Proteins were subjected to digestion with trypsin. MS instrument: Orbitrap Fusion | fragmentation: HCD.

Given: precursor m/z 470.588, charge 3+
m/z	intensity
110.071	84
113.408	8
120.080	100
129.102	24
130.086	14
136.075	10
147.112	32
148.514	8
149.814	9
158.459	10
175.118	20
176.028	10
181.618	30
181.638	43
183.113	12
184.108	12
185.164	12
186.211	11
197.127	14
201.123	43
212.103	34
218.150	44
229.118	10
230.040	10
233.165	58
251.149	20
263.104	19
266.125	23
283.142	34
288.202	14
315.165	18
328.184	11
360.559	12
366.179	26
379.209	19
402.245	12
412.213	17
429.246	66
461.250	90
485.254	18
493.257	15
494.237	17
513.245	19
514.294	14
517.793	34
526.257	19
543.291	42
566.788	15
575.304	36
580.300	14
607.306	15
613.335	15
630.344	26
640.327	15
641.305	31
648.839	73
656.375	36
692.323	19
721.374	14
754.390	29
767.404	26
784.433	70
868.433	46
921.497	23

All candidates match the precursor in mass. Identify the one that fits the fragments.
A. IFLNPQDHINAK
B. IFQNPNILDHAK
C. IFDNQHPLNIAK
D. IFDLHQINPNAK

It's D: IFDLHQINPNAK. Matched ions (b and y): 4 for A, 4 for B, 5 for C and 12 for D.

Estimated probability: 99%
Peak annotations:
110.071 → imm. H
120.080 → imm. F
129.102 → y1-H2O
130.086 → y1-NH3
147.112 → y1
184.108 → int NP-CO
201.123 → y2-NH3
212.103 → int NP
218.150 → y2
229.118 → int DL
233.165 → a2
251.149 → int LH
263.104 → int FD
266.125 → int HQ
283.142 → int PNA
315.165 → y3-NH3
366.179 → int DLH
379.209 → int LHQ
429.246 → y4
461.250 → y8^2
493.257 → int HQIN
494.237 → int DLHQ
513.245 → int FDLH
517.793 → y9^2
526.257 → y5-NH3
543.291 → y5
566.788 → y10-NH3^2
575.304 → y10^2
640.327 → y11-NH3^2
648.839 → y11^2
656.375 → y6
754.390 → b6
767.404 → y7-NH3
784.433 → y7
921.497 → y8